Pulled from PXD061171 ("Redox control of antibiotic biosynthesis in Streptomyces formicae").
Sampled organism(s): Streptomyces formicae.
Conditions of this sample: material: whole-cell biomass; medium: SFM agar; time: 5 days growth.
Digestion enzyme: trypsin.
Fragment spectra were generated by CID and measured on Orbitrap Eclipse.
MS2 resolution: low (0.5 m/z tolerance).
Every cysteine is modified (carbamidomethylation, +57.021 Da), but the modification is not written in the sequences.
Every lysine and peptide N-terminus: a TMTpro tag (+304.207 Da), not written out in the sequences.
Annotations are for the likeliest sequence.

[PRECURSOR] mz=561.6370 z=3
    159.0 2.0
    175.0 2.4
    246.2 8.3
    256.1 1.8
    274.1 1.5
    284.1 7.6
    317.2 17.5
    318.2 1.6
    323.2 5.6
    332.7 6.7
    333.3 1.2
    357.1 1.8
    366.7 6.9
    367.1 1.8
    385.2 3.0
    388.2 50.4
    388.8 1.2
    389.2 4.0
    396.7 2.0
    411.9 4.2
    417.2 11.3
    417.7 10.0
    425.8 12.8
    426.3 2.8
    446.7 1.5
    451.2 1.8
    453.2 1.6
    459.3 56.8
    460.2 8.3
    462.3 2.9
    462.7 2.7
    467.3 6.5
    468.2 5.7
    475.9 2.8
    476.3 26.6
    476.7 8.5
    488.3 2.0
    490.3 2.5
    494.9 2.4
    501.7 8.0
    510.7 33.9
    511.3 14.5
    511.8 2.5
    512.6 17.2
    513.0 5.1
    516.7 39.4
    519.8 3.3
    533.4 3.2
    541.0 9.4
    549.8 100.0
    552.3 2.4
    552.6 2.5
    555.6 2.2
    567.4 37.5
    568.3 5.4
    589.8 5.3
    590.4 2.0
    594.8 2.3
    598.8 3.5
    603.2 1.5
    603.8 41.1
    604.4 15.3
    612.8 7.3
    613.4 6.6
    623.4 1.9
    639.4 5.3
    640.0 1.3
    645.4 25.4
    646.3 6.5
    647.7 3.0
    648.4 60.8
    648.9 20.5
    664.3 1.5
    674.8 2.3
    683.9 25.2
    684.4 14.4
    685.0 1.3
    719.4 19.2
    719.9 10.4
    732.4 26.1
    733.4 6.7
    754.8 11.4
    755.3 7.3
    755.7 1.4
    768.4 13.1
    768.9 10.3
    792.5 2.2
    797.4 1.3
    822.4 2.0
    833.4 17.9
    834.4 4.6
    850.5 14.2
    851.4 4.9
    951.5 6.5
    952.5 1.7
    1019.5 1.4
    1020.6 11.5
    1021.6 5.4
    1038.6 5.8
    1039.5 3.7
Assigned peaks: y1 175.0; y2 246.2; y3 317.2; y6²⁺ 323.2; y7²⁺ 366.7; y4 388.2; y8²⁺ 417.2; b4²⁺ 425.8; y5 459.3; y5 iso1 460.2; b5²⁺ 476.3; y9²⁺ or b6-H2O²⁺ 510.7; b6²⁺ 519.8; y10-H2O²⁺ 549.8; b2 567.4; b2 iso1 568.3; b7-H2O²⁺ 603.8; b7²⁺ 612.8; y6 645.4; b8²⁺ 648.4; b9²⁺ 683.9; b10²⁺ 719.4; y7 732.4; y7 iso1 733.4; b11²⁺ 754.8; y8 833.4; y8 iso1 834.4; b4 850.5; b4 iso1 851.4; b5 951.5; b5 iso1 952.5; b6 1038.6; b6 iso1 1039.5
Call: YVPWTSWAAAAR
Posterior probability: 99%
Modifications: only the fixed ones; Elemental formula: C74[13C]7H116N18[15N]2O19; Mass error: -0.6 ppm; Intensity explained: 65%; Bond coverage: 9 of 11; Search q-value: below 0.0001; From protein: Peptidase M6-like domain-containing protein (KY5_8028c, A0A291QND1); Organism: Streptomyces formicae; Observed mass: 1681.889 Da; Residues whose order the peaks leave open: Y1-V2, P3-W4